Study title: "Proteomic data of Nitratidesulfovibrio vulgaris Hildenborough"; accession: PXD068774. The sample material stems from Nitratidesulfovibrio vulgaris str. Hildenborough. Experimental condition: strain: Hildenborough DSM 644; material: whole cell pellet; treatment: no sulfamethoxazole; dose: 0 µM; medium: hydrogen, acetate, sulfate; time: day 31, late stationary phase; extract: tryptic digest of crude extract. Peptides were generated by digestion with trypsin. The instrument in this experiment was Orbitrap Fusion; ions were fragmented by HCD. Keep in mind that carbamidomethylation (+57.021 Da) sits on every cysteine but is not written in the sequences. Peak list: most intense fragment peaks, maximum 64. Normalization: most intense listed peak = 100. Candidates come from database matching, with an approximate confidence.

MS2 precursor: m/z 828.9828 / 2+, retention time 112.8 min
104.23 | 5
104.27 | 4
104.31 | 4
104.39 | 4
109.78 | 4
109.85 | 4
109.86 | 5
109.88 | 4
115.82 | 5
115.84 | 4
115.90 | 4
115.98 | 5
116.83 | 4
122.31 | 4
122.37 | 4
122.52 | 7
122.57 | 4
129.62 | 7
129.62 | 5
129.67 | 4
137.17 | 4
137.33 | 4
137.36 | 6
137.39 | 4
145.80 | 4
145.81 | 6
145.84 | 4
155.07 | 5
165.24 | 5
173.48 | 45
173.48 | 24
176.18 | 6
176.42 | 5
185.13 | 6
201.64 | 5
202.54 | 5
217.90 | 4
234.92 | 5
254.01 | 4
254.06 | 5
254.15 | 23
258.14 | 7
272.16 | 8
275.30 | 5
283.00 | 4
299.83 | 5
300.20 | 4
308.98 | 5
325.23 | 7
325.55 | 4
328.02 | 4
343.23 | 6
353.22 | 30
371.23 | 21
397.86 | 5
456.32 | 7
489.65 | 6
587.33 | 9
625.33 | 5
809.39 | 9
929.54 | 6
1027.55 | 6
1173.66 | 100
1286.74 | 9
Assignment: LASVIPFEQAVELLK (prob. 90%)
PTMs: none | Chemical formula: C78H129N17O22 | Calculated monoisotopic mass: 1655.9498 Da | Explained intensity: 42% | From protein: Pyruvate:ferredoxin oxidoreductase (poR, Q726T1) | Protein's organism: Nitratidesulfovibrio vulgaris | Observed mass: 1655.951 Da
Peak assignments:
* 1173.66 = y10
* 353.22 = b4-H2O
* 254.15 = b3-H2O
* 371.23 = b4
* 587.33 = y10 2+
* 1286.74 = y11
* 272.16 = b3
* 258.14 = int(ASV)
* 185.13 = b2
* 343.23 = a4
* 929.54 = y8